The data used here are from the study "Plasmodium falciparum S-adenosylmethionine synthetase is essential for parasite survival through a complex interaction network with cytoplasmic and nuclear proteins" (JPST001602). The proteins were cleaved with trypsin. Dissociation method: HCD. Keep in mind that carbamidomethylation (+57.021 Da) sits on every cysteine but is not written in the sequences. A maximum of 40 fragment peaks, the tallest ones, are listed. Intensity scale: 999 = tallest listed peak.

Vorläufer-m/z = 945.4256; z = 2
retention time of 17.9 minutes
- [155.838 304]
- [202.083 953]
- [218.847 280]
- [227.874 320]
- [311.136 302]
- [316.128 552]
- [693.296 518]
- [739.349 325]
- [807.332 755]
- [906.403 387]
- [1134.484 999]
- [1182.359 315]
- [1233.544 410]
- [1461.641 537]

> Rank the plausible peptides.
SNNINNVNNVNCGDDVK (99%)

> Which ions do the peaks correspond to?
- b2, 202.083
- b3, 316.128
- y6, 693.296
- b7-17, 739.349
- y7, 807.332
- y8, 906.403
- y10, 1134.484
- y11, 1233.544
- y13, 1461.641

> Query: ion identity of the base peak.
m/z 1134.484 is assigned as y10, that is, the last 10 residues (NNVNCGDDVK), charge 1+.